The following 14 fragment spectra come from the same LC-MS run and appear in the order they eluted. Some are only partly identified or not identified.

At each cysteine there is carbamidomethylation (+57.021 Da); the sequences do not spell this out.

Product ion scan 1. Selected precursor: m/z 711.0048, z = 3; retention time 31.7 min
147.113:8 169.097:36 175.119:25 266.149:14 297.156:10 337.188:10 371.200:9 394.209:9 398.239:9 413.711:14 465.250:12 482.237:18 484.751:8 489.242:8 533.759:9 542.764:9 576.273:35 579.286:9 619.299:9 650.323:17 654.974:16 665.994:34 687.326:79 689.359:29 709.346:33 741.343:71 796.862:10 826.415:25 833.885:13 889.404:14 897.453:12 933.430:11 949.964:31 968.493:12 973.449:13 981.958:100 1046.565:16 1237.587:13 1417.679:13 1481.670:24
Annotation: no ion series assigned
Ranking: no peptide assigned

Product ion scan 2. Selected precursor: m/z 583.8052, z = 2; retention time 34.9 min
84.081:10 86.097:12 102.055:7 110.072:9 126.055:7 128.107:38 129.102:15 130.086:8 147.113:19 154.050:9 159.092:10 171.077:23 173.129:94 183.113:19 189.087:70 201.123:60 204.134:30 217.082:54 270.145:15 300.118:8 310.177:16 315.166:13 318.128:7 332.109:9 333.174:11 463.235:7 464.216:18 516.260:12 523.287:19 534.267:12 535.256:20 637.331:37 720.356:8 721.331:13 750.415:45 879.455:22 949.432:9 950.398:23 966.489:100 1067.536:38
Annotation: no ion series assigned
Ranking: no confident match

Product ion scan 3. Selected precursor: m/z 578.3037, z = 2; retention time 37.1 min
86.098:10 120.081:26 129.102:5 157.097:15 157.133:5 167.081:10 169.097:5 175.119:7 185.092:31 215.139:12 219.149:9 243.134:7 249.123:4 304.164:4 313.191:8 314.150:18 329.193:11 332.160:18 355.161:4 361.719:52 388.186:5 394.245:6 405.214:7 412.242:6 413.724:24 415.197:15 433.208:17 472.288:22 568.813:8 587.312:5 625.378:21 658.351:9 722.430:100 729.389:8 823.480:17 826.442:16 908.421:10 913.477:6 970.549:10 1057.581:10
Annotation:
- y1 +R, 175.119
- y4 +PVT, 472.288
- y5 +D, 587.312
- y6 +A, 658.351
- y7 +A, 729.389
- y8 +P, 826.442
- y8^2, 413.724
- y9 +S, 913.477
- b2 +EL, 243.134
- y8-NH3^2, 405.214
- a2, 215.139
- internal PAAD, 355.161
- imm(L/I), 86.098
Ranking:
1) ELSPAADPVTR	0.99
Modifications: none | Bond coverage: 7 of 10

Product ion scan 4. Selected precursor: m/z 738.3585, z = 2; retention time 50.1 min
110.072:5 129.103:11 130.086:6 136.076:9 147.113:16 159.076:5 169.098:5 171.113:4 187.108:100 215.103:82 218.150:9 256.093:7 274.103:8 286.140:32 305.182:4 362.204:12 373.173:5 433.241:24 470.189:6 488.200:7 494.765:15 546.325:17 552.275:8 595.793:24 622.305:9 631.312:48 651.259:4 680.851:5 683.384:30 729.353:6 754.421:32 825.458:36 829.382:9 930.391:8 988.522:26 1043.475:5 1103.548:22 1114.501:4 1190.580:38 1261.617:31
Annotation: no ion series assigned
Ranking: no peptide assigned

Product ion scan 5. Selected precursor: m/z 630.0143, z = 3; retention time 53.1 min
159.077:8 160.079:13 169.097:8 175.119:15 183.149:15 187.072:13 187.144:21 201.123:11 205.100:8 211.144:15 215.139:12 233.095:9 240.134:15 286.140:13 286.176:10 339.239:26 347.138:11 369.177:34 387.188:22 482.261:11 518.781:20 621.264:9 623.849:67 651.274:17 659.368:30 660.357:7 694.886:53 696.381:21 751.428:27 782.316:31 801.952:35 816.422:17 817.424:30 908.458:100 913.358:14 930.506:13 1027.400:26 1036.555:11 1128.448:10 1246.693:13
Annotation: no ion series assigned
Ranking: unknown

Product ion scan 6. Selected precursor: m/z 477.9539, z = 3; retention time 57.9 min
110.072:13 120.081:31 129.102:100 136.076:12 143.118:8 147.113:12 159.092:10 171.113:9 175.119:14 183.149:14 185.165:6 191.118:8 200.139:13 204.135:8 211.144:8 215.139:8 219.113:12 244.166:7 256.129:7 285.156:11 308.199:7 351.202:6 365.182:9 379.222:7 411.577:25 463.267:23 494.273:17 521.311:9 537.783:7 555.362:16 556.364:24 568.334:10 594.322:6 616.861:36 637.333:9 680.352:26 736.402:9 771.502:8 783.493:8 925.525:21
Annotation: no ion series assigned
Ranking: none found

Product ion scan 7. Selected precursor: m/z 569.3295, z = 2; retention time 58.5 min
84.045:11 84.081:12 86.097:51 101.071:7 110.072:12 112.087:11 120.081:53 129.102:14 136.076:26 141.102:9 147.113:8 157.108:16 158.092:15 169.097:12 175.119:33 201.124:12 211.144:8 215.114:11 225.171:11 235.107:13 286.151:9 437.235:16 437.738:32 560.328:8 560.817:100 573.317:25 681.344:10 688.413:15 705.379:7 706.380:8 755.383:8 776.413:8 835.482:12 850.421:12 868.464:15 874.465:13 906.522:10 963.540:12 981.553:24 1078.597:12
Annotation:
- y1 +R, 175.119
- y6, 755.383
- y7 +I, 868.464
- y8 +L, 981.553
- b8, 963.540
- y1-H2O, 157.108
- y1-NH3, 158.092
- parent-H2O^2, 560.328
- parent-NH3^2, 560.817
- imm(E-H2O), 84.045
- imm(L/I), 86.097
- imm(H), 110.072
- imm(R-NH3), 112.087
Ranking:
1) RLINHELSR	0.60

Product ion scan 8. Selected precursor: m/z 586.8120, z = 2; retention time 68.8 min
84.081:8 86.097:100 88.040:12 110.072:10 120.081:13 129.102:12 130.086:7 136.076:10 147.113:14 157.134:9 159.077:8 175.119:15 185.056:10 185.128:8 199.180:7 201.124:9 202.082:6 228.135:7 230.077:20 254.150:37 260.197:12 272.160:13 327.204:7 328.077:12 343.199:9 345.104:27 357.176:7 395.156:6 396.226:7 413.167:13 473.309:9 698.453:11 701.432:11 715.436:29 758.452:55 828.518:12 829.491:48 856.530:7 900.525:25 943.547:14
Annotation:
- y1 +K, 147.113
- y2 +L, 260.197
- y4 +NV, 473.309
- y6 +EI, 715.436
- y7 +L, 828.518
- y8 +D, 943.547
- b2 +DN, 230.077
- b3 +D, 345.104
- y1-H2O, 129.102
- y1-NH3, 130.086
- b3-NH3, 328.077
- a1, 88.040
- a2, 202.082
- internal IN, 228.135
- internal INV, 327.204
- internal EIN, 357.176
- imm(K-NH3), 84.081
- imm(L/I), 86.097
Ranking:
1) DNDLEINVLK	0.95
Modifications: none | Bond coverage: 6 of 9

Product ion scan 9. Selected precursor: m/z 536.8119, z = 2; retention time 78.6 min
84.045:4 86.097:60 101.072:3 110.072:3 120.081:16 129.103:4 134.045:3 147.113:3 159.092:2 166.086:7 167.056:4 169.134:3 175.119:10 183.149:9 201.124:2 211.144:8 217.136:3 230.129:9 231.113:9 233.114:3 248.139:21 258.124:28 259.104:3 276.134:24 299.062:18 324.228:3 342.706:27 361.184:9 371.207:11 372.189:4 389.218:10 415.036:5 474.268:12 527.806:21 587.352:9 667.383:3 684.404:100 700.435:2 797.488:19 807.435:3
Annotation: no ion series assigned
Ranking: none found

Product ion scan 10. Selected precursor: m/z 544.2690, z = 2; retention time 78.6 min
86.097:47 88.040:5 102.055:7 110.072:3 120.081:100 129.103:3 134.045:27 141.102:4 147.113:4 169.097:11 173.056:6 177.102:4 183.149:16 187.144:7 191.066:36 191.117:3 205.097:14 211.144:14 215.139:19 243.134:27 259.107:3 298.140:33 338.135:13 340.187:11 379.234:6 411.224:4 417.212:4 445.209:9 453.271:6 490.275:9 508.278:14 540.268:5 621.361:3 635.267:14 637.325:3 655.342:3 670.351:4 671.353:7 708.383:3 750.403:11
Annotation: no ion series assigned
Ranking: unassigned

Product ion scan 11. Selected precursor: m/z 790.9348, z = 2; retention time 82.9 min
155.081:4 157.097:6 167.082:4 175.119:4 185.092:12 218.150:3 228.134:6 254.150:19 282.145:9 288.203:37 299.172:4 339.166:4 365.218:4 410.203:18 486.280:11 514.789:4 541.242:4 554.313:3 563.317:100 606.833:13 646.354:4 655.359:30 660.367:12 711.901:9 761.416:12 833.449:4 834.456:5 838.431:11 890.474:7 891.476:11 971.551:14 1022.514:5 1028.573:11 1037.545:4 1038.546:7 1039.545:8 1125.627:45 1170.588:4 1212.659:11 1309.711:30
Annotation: no ion series assigned
Ranking: unassigned

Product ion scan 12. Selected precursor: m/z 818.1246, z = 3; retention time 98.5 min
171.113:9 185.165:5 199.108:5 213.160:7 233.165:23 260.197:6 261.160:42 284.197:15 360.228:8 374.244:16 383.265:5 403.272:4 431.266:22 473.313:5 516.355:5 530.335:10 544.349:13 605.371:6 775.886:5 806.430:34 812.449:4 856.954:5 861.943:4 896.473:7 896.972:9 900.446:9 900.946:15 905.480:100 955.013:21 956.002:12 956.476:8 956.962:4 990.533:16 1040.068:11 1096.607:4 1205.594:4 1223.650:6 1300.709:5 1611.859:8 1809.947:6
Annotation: no ion series assigned
Ranking: no peptide assigned

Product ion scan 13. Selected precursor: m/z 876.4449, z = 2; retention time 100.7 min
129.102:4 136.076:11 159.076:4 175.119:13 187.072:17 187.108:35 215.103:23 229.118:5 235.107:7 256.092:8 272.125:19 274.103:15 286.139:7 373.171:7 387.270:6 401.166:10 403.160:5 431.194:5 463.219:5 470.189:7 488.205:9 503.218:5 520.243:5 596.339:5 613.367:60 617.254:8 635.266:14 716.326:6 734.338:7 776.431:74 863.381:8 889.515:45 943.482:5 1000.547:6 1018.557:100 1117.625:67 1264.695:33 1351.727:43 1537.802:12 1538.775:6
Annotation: no ion series assigned
Ranking: no reliable match

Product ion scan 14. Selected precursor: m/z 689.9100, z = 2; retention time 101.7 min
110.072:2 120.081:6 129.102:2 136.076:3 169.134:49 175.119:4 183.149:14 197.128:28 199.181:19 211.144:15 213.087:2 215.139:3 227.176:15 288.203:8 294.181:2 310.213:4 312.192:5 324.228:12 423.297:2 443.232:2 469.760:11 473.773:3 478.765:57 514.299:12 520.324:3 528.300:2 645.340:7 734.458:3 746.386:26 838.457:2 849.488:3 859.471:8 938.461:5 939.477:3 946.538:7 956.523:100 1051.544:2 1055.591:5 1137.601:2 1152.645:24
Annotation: no ion series assigned
Ranking: not identified

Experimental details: The sample originates from Methylocystis hydrogenophila. The peptides come from proteins digested with trypsin. Run on Q Exactive.